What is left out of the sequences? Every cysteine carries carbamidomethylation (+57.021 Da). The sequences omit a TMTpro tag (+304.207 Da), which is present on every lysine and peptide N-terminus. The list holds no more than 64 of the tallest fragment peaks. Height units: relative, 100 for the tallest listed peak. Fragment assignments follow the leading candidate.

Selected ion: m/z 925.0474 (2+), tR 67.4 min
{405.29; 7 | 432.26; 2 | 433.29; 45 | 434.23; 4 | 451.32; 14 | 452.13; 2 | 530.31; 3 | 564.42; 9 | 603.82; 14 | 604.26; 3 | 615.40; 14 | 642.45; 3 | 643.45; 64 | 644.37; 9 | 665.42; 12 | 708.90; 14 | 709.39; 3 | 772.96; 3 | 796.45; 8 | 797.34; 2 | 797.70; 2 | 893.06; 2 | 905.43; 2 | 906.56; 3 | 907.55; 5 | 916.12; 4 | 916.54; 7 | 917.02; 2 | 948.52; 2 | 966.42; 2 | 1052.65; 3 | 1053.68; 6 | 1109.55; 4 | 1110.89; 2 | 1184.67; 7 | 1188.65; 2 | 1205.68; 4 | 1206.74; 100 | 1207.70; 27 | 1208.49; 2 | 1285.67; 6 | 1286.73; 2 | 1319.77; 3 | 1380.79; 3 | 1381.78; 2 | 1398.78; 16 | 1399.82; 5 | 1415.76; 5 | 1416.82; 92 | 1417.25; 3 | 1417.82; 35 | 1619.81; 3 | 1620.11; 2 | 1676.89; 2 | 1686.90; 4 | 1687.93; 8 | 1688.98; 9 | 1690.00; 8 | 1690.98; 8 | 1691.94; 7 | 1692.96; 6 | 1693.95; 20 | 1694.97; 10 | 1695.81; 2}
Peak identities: 405.29 (a1+); 433.29 (b1+); 451.32 (y1+); 452.13 (y1+ isotope); 530.31 (b2+); 564.42 (y2+); 603.82 (y8++); 615.40 (a3+); 643.45 (b3+); 644.37 (b3+ isotope); 665.42 (y3+); 708.90 (y10++); 796.45 (y4+); 797.34 (y4+ isotope); 906.56 (y5-H2O+); 916.12 (precursor-H2O++); 1052.65 (y6+); 1053.68 (b7+); 1109.55 (y7+); 1184.67 (b8+); 1188.65 (y8-H2O+); 1206.74 (y8+); 1207.70 (y8+ isotope); 1285.67 (b9+); 1286.73 (b9+ isotope); 1319.77 (y9+); 1380.79 (b10-H2O+); 1398.78 (b10+); 1416.82 (y10+)
Match: QPLPGQQMTLK
Conf.: 99%
Monoisotopic mass: 1848.0788 Da; Share of listed intensity explained: 72%; Bonds covered: 9 of 10; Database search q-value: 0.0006; Neutral mass: 1848.080 Da

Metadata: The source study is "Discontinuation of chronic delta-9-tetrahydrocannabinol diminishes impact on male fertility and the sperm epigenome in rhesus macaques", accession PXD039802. Sample from Macaca mulatta. Sample conditions: run type: fraction series; material: seminal fluid; mixed conditions: pre-THC, moderate THC, heavy THC and post-discontinuation samples plus pooled reference. The digest was prepared with trypsin. The instrument was Orbitrap Fusion. Fragment tolerance: 0.5 m/z.